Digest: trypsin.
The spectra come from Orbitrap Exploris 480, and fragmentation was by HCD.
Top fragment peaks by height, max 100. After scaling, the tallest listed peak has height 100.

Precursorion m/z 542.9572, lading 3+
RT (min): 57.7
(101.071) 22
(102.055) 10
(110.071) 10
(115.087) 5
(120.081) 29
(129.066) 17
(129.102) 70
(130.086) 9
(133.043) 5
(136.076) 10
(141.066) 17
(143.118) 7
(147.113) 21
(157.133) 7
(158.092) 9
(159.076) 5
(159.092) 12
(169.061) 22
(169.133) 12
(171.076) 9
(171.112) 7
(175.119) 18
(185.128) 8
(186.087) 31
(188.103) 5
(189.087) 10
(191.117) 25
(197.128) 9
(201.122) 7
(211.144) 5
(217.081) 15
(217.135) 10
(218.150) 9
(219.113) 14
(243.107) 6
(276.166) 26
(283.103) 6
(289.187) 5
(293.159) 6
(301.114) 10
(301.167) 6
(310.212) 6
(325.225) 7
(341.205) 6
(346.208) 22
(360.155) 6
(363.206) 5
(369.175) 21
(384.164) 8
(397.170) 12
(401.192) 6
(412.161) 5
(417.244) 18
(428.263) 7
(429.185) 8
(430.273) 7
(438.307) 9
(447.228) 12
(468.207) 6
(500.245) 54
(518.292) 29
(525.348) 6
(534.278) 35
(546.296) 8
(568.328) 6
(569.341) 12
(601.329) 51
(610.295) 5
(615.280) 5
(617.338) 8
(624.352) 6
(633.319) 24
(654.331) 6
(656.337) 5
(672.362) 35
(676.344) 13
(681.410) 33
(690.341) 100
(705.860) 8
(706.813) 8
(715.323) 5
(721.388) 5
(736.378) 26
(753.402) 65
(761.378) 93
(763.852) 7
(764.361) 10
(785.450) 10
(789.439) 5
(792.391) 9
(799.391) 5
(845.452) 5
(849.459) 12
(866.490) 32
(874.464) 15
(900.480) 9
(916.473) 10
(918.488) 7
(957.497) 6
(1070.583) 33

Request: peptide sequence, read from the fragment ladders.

Given a precursor m/z of 542.9572 and a charge of 3+, the neutral mass equals 1625.850 Da.

y series | from C-terminus | start H2O + H+ (19.018):
y1 147.113: +128.095 = K
y2 218.150: +71.037 = A
y3 289.187: +71.037 = A
y4 346.208: +57.021 = G
y5 417.244: +71.036 = A
y6 518.292: +101.048 = T
y7 633.319: +115.027 = D
y8 690.341: +57.022 = G
y9 761.378: +71.037 = A
y10 874.464: +113.086 = L/I
y12 1070.583: +196.119 = perhaps P + V (order unknown)
What is left from the last y ion to MH+: 556.27 = a gap that this step does not resolve

b ions, from the N-terminus, starting at a proton (1.007):
b2 186.087: +185.080 = perhaps A + N, or G + Q (order unknown)
b3 243.107: +57.020 = G
b4 429.185: +186.078 = W
b6 654.331: +225.146 = perhaps K + P (order unknown)
b7 753.402: +99.071 = V
b8 866.490: +113.088 = L/I

The complement of y 1070.583 lies 128.10 from b 429.185: K
The complement of y 1070.583 lies 97.05 from b 654.331: P

Together the steps give [gap 185.080]GWKPVLAGDTAGAAK, with each open stretch written as its mass. L is written for L/I.

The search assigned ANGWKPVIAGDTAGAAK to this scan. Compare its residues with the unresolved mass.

- AN: calculated 185.080, observed 185.080
Total: 1625.853 Da calculated, 1625.850 Da from the precursor.

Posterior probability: 0.99
Fragment ions:
internal AG-CO: 101.07
internal AG: 129.07
y1-H2O: 129.10
y1-NH3: 130.09
y1: 147.11
internal IA-CO: 157.13
a2: 158.09
imm. W: 159.09
b2-NH3: 169.06
internal PV-CO: 169.13
internal IA: 185.13
b2: 186.09
internal DT-CO: 189.09
internal PV: 197.13
y2-NH3: 201.12
internal DT: 217.08
y2: 218.15
b3: 243.11
y3: 289.19
internal PVI: 310.21
internal KPV: 325.23
y4: 346.21
a4: 401.19
b4-NH3: 412.16
y5: 417.24
b4: 429.19
internal KPVI: 438.31
y6: 518.29
y7: 633.32
b6: 654.33
y8: 690.34
y15++: 721.39
b7-NH3: 736.38
b7: 753.40
y9: 761.38
b8-NH3: 849.46
b8: 866.49
y10: 874.46
y12: 1070.58